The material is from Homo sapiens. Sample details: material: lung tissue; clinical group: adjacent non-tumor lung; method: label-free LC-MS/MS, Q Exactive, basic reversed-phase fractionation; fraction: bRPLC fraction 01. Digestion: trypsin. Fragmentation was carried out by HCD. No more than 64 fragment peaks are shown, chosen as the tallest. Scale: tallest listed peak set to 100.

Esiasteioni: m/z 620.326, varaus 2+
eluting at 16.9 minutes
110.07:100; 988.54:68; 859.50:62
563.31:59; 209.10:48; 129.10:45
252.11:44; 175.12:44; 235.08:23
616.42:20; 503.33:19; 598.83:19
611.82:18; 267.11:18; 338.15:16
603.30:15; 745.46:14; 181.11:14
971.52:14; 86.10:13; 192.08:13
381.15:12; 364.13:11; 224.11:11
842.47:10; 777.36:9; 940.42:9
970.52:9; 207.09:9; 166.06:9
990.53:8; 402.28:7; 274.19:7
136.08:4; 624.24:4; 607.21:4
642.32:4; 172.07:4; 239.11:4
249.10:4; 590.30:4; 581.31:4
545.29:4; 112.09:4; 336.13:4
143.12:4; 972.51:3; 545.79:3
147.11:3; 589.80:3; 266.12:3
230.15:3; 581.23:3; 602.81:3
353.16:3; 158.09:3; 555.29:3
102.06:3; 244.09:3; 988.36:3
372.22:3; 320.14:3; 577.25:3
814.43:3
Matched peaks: 175.12 = y1, 274.19 = y2, 402.28 = y3, 503.33 = y4, 616.42 = y5, 745.46 = y6, 859.50 = y7, 988.54 = y8, 563.31 = y9(2+), 252.11 = b2, 381.15 = b3, 624.24 = b5, 158.09 = y1-NH3, 842.47 = y7-NH3, 971.52 = y8-NH3, 607.21 = b5-NH3, 224.11 = a2, 353.16 = a3, 611.82 = precursor-NH3(2+), 230.15 = internal-TK, 239.11 = internal-HE-CO, 244.09 = internal-EN, 249.10 = internal-HE-H2O, 267.11 = internal-HE, 86.10 = immonium L/I, 102.06 = immonium E, 110.07 = immonium H, 112.09 = immonium R-NH3
Sequence: (carb)-AHENEITKVR
Estimated confidence: 99%
Other contenders: nothing close
Modifications: carbamylation on the N-terminus; Elemental formula: C51H86N18O18; Intensity explained: 64%; Protein match: Decorin (DCN, P07585); Protein positions: 157-166; Neutral mass: 1238.637 Da; Stretches of unproven order: none